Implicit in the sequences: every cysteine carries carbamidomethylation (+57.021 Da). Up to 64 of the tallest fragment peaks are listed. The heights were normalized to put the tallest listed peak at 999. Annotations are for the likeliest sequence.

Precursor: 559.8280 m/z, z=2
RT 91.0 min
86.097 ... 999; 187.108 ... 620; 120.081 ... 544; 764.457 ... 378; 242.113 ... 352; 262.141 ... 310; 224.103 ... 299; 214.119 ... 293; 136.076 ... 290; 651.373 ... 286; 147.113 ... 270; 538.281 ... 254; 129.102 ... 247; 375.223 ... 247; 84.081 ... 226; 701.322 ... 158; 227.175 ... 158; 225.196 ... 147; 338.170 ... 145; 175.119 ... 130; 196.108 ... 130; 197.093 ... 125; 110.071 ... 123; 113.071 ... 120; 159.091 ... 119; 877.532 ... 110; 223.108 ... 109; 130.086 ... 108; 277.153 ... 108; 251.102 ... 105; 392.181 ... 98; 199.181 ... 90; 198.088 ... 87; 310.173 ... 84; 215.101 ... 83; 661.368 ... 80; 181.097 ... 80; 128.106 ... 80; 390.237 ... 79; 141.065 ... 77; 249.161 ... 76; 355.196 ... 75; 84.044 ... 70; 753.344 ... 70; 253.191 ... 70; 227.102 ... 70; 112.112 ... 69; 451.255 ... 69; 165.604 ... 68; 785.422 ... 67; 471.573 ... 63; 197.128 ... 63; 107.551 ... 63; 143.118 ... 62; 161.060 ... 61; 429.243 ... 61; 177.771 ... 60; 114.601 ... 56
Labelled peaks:
- y1 +K, 147.113
- y2 +D, 262.141
- y3 +L, 375.223
- y4 +Y, 538.281
- y5 +I, 651.373
- y6 +I, 764.457
- y7 +L, 877.532
- b1 +[Delta:H(2)C(2)]-N, 141.065
- b2 +T, 242.113
- b3 +L, 355.196
- y1-H2O, 129.102
- y1-NH3, 130.086
- b2-H2O, 224.103
- b3-NH3, 338.170
- b4-NH3, 451.255
- a1, 113.071
- a2, 214.119
- internal-LI-CO, 199.181
- internal-LI, 227.175
- internal-IY-CO, 249.161
- internal-IY, 277.153
- internal-IIY, 390.237
- internal-YLD, 392.181
- imm. K-NH3, 84.081
- imm. L/I, 86.097
- imm. Y, 136.076
Candidate peptides:
1) [Delta:H(2)C(2)]-NTLIIYLDK | 0.75
Measured neutral mass: 1117.641 Da

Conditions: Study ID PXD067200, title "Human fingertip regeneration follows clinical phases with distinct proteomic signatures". The sample comes from Homo sapiens. Recorded for this sample: material: wound fluid; clinical group: fingertip amputation wound; treatment: silicone finger cap. The peptides result from digestion with trypsin. Tandem mass spectra were obtained on Q Exactive HF.